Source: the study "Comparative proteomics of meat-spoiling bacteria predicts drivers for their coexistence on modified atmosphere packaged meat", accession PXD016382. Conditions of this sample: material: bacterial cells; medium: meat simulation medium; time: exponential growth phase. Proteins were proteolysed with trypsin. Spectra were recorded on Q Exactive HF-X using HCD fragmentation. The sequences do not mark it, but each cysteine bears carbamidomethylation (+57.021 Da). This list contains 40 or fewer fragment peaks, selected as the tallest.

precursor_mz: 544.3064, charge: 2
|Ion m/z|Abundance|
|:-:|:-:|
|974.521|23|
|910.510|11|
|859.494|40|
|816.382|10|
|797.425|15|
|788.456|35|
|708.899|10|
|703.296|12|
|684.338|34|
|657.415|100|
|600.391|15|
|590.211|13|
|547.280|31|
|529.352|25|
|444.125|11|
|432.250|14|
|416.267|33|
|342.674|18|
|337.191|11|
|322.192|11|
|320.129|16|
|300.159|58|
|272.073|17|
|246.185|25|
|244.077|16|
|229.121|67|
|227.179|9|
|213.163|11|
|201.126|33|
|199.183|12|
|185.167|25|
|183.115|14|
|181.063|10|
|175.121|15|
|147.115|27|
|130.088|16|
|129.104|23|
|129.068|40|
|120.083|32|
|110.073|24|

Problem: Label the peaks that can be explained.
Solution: 129.068 int GA | 175.121 y1 | 201.126 a2 | 229.121 b2 | 300.159 b3 | 416.267 y4 | 529.352 y5 | 600.391 y6 | 657.415 y7 | 788.456 y8 | 859.494 y9 | 974.521 y10

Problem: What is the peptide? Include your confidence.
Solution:
1) LDAMGAIGIAR [very strong, 99%]